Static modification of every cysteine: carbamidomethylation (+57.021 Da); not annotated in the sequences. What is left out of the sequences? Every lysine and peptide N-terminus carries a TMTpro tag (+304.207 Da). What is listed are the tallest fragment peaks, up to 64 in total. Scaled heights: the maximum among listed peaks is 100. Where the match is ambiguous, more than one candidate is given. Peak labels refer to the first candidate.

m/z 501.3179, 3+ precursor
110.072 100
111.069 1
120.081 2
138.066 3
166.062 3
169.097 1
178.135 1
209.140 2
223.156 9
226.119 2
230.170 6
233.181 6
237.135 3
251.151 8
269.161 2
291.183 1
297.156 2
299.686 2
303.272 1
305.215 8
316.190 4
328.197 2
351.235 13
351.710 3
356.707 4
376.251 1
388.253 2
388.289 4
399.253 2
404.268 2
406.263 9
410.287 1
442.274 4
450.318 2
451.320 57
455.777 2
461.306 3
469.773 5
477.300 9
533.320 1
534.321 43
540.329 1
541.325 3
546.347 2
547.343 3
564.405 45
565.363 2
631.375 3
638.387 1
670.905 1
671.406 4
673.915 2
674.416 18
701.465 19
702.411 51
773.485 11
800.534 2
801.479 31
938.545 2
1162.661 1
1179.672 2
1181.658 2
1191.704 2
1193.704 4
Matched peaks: y1 +K at 451.320 | y2 +L at 564.405 | y3 +H at 701.465 | y3++ at 351.235 | y4 +V at 800.534 | b1 +T at 406.263 | b2 +A at 477.300 | b3 +G at 534.321 | b4 +P at 631.375 | b5 +A at 702.411 | b6 +V at 801.479 | b7 +H at 938.545 | b7++ at 469.773 | y8-NH3++ at 540.329 | a5 at 674.416 | a6 at 773.485 | int(PA) at 169.097 | int(VH-CO) at 209.140 | int(HL-CO) at 223.156 | int(AGP) at 226.119 | int(VH) at 237.135 | int(HL) at 251.151 | int(AGPA) at 297.156 | imm H at 110.072 | whole tag at 305.215
Sequences that fit:
- TAGPAVHLK (almost certain)
PTMs: only the fixed ones | Formula: C56[13C]14H118N14[15N]4O17 | Theoretical neutral mass: 1500.9273 Da | Mass error: +3.0 ppm | Matched intensity: 83% | Backbone bonds with an ion: 8 of 8 | Precursor neutral mass: 1500.932 Da | Stretches of unproven order: none

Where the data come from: Organism of origin: Homo sapiens. Sample conditions: material: cells; health: childhood B cell precursor acute lymphoblastic leukemia; extract: soluble protein after heat treatment; fraction: 57. Digestion protease: trypsin. Instrument: Q Exactive HF (fragmentation by HCD).